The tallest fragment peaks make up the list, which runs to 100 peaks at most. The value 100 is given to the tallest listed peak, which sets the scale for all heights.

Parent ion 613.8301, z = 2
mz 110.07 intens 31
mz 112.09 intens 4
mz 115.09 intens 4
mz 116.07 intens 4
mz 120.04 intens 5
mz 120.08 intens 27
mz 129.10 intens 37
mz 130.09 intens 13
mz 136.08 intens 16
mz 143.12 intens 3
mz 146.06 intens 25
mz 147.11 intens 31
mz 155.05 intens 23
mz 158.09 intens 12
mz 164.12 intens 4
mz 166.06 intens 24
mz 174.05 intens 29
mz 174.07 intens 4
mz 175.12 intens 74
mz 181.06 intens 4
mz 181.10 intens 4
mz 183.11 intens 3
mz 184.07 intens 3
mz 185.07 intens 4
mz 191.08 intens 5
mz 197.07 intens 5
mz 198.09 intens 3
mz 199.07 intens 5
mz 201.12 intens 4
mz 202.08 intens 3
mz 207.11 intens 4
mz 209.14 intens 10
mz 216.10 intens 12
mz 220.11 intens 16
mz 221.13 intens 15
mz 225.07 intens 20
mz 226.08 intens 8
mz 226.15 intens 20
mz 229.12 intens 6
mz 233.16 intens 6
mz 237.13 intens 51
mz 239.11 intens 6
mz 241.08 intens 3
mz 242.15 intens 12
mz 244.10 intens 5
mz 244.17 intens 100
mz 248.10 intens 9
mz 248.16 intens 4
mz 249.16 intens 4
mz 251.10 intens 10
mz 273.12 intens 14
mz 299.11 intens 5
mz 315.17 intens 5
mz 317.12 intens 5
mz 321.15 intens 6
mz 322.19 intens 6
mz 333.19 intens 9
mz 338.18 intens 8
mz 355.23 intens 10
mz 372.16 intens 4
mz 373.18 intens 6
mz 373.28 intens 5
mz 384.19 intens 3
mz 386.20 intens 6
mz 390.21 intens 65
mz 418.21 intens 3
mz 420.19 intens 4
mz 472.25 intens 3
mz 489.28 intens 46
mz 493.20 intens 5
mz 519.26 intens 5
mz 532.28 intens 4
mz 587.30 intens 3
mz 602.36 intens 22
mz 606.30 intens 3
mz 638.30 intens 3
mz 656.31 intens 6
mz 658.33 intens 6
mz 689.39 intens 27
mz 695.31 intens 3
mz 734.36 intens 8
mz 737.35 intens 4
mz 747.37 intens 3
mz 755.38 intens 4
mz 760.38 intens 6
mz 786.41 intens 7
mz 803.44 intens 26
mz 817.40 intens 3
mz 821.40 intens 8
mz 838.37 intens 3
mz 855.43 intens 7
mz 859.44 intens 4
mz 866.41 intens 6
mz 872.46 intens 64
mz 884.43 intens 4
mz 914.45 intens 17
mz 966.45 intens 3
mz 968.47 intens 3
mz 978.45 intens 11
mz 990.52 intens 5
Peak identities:
147.11 → y1+
244.17 → y2+
990.52 → y9+
237.13 → b2+
338.18 → b3+
656.31 → b6+
755.38 → b7+
129.10 → y1-H2O+
130.09 → y1-NH3+
226.15 → y2-H2O+
872.46 → y8-NH3+
638.30 → b6-H2O+
209.14 → a2+
420.19 → internal TNFG
110.07 → Imm-H
120.08 → Imm-F
Proposed peptides:
#1 VHTNFGVIDPK	0.99
Chemical formula: C56H87N15O16
Monoisotopic mass: 1225.6455 Da
Error: +0.1 ppm
Share of listed intensity explained: 33%
Measured neutral mass: 1225.646 Da
Order not shown by the fragments: V1-H2, N4-G6, I8-D9

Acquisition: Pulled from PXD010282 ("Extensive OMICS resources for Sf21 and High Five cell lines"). Species in the dataset: Spodoptera frugiperda and Trichoplusia ni. Sample conditions: strain: Sf21; material: cells; extract: tryptic peptides, high pH reversed-phase prefractionated; method: MaxQuant Andromeda peak list, HCD FTMS. Proteolytic enzyme: trypsin. Fragment peaks have been charge-reduced to 1+ wherever their charge could be determined.